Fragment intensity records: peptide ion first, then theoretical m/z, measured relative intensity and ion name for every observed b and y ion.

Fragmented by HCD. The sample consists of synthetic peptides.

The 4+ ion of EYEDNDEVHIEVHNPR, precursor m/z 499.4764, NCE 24
262.14/10% "y4²⁺"|272.17/8% "y2"|293.11/6% "b2"|311.67/15% "y5²⁺"|334.51/4% "y8³⁺"|367.54/6% "y9³⁺"|376.20/4% "y6²⁺"|386.21/12% "y3"|410.55/8% "y10³⁺"|432.74/12% "y7²⁺"|
448.89/27% "y11³⁺"|486.91/37% "y12³⁺"|501.27/42% "y8²⁺"|523.27/10% "y4"|525.25/100% "y13³⁺"|550.80/25% "y9²⁺"|568.26/21% "y14³⁺"|615.32/23% "y10²⁺"|622.34/6% "y5"|622.62/4% "y15³⁺"|
672.84/38% "y11²⁺"|729.86/17% "y12²⁺"|751.38/6% "y6"|787.37/10% "y13²⁺"|864.47/4% "y7"

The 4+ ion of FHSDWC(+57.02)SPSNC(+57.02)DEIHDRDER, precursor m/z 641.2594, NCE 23
285.13/4% "b2"|304.16/7% "y2"|337.14/4% "b5²⁺"|417.16/9% "b6²⁺"|448.86/1% "y10³⁺"|460.67/9% "b7²⁺"|487.19/3% "b4"|535.25/1% "y8²⁺"|548.23/59% "y13³⁺"|575.29/2% "y4"|
577.24/17% "y14³⁺"|592.77/4% "y9²⁺"|630.59/2% "y15³⁺"|672.78/10% "y10²⁺"|673.27/12% "b5"|729.80/13% "y11²⁺"|773.32/15% "y12²⁺"|821.85/100% "y13²⁺"|833.30/8% "b6"|865.36/33% "y14²⁺"|
920.34/16% "b7"

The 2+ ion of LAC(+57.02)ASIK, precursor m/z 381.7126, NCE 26
147.11/9% "y1"|185.13/25% "b2"|260.20/6% "y2"|289.65/7% "y5²⁺"|325.17/2% "y6²⁺"|345.16/3% "b3"|347.23/11% "y3"|418.27/15% "y4"|503.23/2% "b5"|578.30/95% "y5"|
616.31/2% "b6"|649.33/100% "y6"

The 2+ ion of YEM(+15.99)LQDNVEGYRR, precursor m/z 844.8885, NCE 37
175.12/63% "y1"|293.11/58% "b2"|440.15/21% "b3"|447.23/100% "y7²⁺"|504.75/7% "y8²⁺"|551.30/27% "y4"|553.23/3% "b4"|568.78/3% "y9²⁺"|625.32/25% "y10²⁺"|680.35/8% "y5"|
698.84/7% "y11²⁺"|893.46/40% "y7"|1008.49/9% "y8"|1136.54/4% "y9"|1249.63/2% "y10"

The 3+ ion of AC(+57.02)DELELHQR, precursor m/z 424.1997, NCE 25
175.12/6% "y1"|220.62/5% "y3²⁺"|232.08/20% "b2"|277.16/9% "y4²⁺"|303.18/13% "y2"|341.69/6% "y5²⁺"|347.10/2% "b3"|398.23/23% "y6²⁺"|440.24/28% "y3"|462.75/17% "y7²⁺"|
476.14/2% "b4"|520.26/100% "y8²⁺"|553.32/22% "y4"|600.28/48% "y9²⁺"|682.36/26% "y5"|795.45/14% "y6"|924.49/3% "y7"

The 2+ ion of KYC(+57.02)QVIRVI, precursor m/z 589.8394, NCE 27
132.10/2% "y1"|292.17/14% "b2"|387.27/20% "y3"|444.26/7% "y7²⁺"|452.20/6% "b3"|474.76/28% "b7²⁺"|500.36/17% "y4"|524.29/21% "b8²⁺"|580.25/3% "b4"|599.42/17% "y5"|
679.32/6% "b5"|727.48/29% "y6"|792.41/9% "b6"|887.51/100% "y7"|1050.58/93% "y8"

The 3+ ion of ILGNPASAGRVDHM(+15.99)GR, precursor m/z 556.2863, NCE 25
227.18/16% "b2"|284.20/2% "b3"|398.24/7% "b4"|507.75/1% "y9²⁺"|516.23/3% "y4"|551.26/3% "y10²⁺"|586.78/2% "y11²⁺"|635.31/48% "y12²⁺"|692.33/7% "y13²⁺"|720.84/100% "y14²⁺"|
777.38/21% "y15²⁺"

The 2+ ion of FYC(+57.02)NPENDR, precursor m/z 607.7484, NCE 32
175.12/20% "y1"|290.15/3% "y2"|311.14/19% "b2"|315.65/9% "y5²⁺"|372.67/1% "y6²⁺"|404.19/10% "y3"|452.68/4% "y7²⁺"|471.17/10% "b3"|533.23/6% "y4"|534.21/1% "y8²⁺"|
630.28/100% "y5"|744.33/47% "y6"|904.36/94% "y7"|1067.42/11% "y8"

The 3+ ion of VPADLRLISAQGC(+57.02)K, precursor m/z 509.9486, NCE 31
147.11/8% "y1"|197.13/6% "b2"|307.14/5% "y2"|364.16/10% "y3"|492.22/5% "y4"|563.26/5% "y5"|573.33/73% "y10²⁺"|630.84/40% "y11²⁺"|650.29/15% "y6"|666.36/98% "y12²⁺"|
714.89/100% "y13²⁺"|763.38/2% "y7"